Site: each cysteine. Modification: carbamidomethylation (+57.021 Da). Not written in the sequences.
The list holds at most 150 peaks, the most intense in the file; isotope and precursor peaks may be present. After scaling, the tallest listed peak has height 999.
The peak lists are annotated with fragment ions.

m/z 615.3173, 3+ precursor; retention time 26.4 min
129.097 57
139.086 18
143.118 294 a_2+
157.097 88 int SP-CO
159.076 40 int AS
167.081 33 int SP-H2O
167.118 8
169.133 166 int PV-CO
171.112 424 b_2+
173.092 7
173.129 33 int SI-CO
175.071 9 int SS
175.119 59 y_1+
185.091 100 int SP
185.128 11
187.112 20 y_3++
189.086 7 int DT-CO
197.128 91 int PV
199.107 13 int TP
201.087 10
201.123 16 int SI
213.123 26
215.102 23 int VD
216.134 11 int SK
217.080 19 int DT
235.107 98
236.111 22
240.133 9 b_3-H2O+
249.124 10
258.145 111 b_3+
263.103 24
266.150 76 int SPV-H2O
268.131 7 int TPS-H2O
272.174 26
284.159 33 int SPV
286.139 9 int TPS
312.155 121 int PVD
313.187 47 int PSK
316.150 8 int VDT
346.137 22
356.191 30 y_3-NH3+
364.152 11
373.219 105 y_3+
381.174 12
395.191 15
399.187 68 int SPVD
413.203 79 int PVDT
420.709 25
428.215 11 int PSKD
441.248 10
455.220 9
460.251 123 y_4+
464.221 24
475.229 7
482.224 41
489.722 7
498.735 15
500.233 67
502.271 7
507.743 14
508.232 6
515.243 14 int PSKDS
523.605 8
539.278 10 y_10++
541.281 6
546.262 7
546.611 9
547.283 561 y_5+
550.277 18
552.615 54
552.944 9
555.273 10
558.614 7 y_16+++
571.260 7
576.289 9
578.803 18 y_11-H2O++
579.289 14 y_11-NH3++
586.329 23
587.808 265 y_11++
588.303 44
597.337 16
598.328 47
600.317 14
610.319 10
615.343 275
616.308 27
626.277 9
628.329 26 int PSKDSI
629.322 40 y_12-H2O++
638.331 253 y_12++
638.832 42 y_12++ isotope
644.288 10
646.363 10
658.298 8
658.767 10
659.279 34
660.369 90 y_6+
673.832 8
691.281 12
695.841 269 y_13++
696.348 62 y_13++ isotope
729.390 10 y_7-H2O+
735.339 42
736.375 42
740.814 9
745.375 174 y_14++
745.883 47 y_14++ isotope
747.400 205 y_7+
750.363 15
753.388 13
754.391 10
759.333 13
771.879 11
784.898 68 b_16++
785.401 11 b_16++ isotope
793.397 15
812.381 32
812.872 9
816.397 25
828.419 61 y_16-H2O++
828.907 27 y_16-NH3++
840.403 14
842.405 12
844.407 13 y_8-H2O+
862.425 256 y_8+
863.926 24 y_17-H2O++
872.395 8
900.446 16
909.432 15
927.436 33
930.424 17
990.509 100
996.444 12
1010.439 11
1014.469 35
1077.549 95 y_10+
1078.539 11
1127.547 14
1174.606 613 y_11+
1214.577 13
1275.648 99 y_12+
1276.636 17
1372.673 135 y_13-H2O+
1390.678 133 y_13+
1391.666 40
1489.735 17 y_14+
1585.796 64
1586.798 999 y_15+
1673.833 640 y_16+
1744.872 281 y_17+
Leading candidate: VASPVDTPSKDSISSPTR
Certainty: very high
Calculated monoisotopic mass: 1842.9323 Da
Matched intensity: 80%
Cleavages seen: 16 of 17
Species: Sordaria macrospora
Observed mass: 1842.930 Da
Residues whose order the peaks leave open: S9-K10

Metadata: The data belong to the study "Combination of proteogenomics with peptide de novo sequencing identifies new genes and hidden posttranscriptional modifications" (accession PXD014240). The sample comes from Sordaria macrospora. Conditions of this sample: strain: R19027 (wild type); genotype: wild type; genome: PRJNA391581; material: mycelium; time: 7 days; medium: BMM liquid medium; method: trypsin digestion, pH 8. The proteins underwent trypsin digestion.